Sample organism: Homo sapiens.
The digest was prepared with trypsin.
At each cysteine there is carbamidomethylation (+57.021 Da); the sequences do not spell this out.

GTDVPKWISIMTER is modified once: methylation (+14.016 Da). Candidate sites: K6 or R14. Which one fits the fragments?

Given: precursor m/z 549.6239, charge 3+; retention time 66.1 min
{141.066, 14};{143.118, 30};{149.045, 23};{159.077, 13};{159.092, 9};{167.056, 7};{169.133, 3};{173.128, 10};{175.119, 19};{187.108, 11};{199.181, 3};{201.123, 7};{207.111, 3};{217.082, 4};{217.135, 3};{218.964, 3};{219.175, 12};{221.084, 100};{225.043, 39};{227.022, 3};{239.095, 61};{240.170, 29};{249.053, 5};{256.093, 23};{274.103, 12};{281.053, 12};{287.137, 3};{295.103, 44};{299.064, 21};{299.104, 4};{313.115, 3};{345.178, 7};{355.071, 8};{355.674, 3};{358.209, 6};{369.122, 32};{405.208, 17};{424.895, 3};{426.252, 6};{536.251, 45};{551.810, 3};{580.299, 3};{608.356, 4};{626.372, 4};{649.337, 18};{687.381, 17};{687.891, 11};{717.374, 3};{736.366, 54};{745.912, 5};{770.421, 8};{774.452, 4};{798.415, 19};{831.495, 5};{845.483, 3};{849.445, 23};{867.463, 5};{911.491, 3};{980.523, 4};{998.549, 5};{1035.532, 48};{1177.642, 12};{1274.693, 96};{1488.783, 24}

With the modification on K6 there is a fit to y4 at 536.251, y6 at 736.366 and y8 at 1035.532; with it on R14 there is not. Result: site K6, GTDVPK[+14.0157]WISIMTER.

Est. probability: 0.90
Fragment matches:
- y10, 1274.693
- y6, 736.366
- y8, 1035.532
- y4, 536.251
- PK[+14.0157] internal, 240.170
- y12, 1488.783
- b3-H2O, 256.093
- y7, 849.445
- b7, 798.415
- y1, 175.119
- y5, 649.337
- y11++, 687.381
- y3, 405.208
- b2-H2O, 141.066
- b2, 159.077
- y9, 1177.642
- b3, 274.103
- IS-CO internal, 173.128
- imm(W), 159.092
- a7, 770.421
- IS internal, 201.123
- PK[+14.0157]W internal, 426.252
- TD internal, 217.082
- b9-H2O, 980.523
- b8, 911.491
- y2-NH3, 287.137